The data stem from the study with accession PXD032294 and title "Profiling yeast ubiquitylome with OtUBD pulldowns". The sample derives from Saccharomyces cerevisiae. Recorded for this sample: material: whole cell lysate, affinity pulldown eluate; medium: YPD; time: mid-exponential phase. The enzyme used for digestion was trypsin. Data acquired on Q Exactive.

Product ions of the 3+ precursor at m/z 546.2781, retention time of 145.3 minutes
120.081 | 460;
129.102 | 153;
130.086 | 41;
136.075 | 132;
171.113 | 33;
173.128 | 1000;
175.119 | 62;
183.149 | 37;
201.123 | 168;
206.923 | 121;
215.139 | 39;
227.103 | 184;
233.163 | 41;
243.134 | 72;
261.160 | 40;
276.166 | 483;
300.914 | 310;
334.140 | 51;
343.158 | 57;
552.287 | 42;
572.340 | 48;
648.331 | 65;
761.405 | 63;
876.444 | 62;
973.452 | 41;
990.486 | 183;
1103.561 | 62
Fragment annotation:
y1 175.119
y2 276.166
y5 648.331
y6 761.405
y7 876.444
y8 990.486
y9 1103.561
y9 2+ 552.287
b2 201.123
y8-NH3 973.452
a2 173.128
internal-IE-CO 215.139
internal-FL-CO 233.163
internal-IE 243.134
internal-FL 261.160
internal-EGF 334.140
internal-LND 343.158
imm F 120.081
Peptide candidates:
1. SIEGFLNDLEKDTR - high
Elemental formula: C70H113N19O26 | Theoretical neutral mass: 1635.8104 Da | Cleavages seen: 8 of 13